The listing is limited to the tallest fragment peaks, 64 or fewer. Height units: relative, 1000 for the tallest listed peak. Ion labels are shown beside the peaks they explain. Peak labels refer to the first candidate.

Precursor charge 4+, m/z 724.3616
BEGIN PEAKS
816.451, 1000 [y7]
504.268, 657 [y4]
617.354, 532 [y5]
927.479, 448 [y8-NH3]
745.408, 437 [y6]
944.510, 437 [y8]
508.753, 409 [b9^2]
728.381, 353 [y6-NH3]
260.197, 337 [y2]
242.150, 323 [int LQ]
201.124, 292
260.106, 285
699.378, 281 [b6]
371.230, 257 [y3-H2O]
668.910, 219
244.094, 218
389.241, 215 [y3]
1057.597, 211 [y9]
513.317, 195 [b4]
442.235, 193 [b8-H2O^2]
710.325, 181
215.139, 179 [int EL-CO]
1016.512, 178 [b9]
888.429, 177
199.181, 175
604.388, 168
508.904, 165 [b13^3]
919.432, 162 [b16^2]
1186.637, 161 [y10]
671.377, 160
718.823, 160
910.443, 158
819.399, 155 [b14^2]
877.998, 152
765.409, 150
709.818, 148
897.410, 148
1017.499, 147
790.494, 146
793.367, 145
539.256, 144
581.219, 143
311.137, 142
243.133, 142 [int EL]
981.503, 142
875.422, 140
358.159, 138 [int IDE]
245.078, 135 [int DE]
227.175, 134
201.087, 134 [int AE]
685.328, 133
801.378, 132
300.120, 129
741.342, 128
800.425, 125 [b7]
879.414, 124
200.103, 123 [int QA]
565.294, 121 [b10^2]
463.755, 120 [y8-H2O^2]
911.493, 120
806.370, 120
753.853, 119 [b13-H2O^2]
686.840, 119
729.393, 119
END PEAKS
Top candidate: RKLDGETTDLQDQIAELQAQIDELK and an aluminium ion in place of three protons (+23.958 Da), position not fixed by the fragments (confidence 90%)
Source protein: Myosin-10 (MYH10, P35580) | Residues: 1058-1082 | Species: Homo sapiens

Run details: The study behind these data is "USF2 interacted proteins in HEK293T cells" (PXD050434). The biological source of the sample is Homo sapiens. Sample conditions: strain: HEK293T; material: cells; genotype: overexpression of GFP-USF2; treatment: GFP-Trap pull-down (bait GFP-USF2); extract: GFP-Trap eluate. Protein digestion was performed with trypsin. Setup: Orbitrap Exploris 240, HCD.